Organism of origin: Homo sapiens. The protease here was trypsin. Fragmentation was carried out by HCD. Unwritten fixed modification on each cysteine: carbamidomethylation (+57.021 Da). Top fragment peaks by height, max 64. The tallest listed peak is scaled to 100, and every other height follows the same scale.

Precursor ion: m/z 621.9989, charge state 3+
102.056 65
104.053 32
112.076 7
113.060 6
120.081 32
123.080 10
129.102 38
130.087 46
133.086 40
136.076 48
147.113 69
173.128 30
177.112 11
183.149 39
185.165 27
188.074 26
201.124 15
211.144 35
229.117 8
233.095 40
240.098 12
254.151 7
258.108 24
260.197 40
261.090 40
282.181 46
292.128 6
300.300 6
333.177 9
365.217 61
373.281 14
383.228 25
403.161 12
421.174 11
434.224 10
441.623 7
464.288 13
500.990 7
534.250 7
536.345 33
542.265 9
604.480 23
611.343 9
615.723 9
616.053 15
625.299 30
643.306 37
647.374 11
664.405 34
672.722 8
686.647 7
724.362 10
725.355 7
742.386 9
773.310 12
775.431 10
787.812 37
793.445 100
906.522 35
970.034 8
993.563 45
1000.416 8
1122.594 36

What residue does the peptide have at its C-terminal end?
K, that is, lysine.

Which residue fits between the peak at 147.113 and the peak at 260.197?
Peak-to-peak difference 113.084; matches leucine or isoleucine (L/I), residue mass 113.084.

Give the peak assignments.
{"y1 +K": 147.113, "y2 +L": 260.197, "y3 +L": 373.281, "y4 +Y": 536.345, "y5 +Q": 664.405, "y6 +E": 793.445, "y7 +L": 906.522, "y8 +S": 993.563, "y9 +E": 1122.594, "y10 2+ +V": 611.343, "b2 +ME": 261.090, "b5 +PLA": 542.265, "b6 +T": 643.306, "b7 +V": 742.386, "y1-H2O": 129.102, "y1-NH3": 130.087, "y5-NH3": 647.374, "y6-H2O": 775.431, "b6-H2O": 625.299, "a2": 233.095, "internal TV-CO": 173.128, "internal PL-CO": 183.149, "internal TV": 201.124, "internal PL": 211.144, "internal VE": 229.117, "internal EQ-H2O": 240.098, "internal EQ": 258.108, "internal PLA": 282.181, "internal QY": 292.128, "internal PLAT": 383.228, "internal EQY-H2O": 403.161, "internal EQY": 421.174, "E immonium": 102.056, "M immonium": 104.053, "Y immonium": 136.076}

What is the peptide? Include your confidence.
MEPLATVESLEQYLLK
Certainty: near certain, 99%
Lower-ranked matches: none close

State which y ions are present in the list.
y1, y2, y3, y4, y5, y6, y7, y8, y9 and y10.

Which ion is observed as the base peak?
Ion y6 is the peak at m/z 793.445: the last 6 residues (EQYLLK), charge 1+.

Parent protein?
E3 ubiquitin-protein ligase HECTD1 (HECTD1, Q9ULT8), residues 1022 to 1037.